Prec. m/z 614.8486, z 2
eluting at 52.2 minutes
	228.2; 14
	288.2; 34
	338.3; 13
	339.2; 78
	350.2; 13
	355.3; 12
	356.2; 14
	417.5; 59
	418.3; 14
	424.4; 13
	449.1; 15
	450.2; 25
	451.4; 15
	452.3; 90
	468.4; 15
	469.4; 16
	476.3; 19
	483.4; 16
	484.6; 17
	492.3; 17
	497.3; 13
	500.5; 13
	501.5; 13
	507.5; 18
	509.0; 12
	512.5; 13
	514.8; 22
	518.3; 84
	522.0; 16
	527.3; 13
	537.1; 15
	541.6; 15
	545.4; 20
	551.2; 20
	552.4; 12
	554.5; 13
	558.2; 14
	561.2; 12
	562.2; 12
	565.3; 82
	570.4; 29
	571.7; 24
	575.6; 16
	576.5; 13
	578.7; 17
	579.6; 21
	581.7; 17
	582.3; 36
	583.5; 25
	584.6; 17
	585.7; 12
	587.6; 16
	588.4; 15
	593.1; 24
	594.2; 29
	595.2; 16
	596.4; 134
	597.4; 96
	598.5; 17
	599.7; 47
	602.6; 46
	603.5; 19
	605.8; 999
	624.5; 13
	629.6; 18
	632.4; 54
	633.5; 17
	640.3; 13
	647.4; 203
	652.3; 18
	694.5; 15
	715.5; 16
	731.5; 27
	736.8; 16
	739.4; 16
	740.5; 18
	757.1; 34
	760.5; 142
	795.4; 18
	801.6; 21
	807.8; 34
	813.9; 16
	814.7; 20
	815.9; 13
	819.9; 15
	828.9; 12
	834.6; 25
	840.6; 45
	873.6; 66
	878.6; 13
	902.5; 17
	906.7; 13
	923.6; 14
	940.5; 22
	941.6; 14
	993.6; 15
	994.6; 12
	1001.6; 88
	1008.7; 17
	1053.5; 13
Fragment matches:
- y2, 288.2
- y4, 518.3
- y5, 647.4
- y6, 760.5
- y7, 873.6
- y8, 1001.6
- b5, 582.3
- b3-NH3, 339.2
- b4-NH3, 452.3
- b5-NH3, 565.3
- p-H2O 2+, 605.8
Possible peptides: {"QVQLLETEIR": "very strong"}
Modifications: none
Molecular formula: C53H93N15O18
Calculated monoisotopic mass: 1227.6823 Da
Bond coverage: 6 of 9
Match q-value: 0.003
Residues the ladder does not order: Q1-V2, T7-E8, I9-R10

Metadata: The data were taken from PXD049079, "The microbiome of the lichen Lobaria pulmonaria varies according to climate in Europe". Cleaned lichen thalli (300 mg) were shock-frozen and proteins extracted. Proteins were separated by SDS-PAGE, and 15 bands were excised and trypsin-digested. Peptides were analysed by LC-MS/MS on an LTQ Orbitrap Elite in technical triplicate. Experimental condition: organism: Lobaria pulmonaria; material: lichen thallus; extract: SDS-PAGE gel band tryptic digest. Proteins were digested with trypsin. For these measurements the instrument was LTQ Orbitrap Elite and fragmentation was done by CID. Fragment tolerance: 0.5 m/z.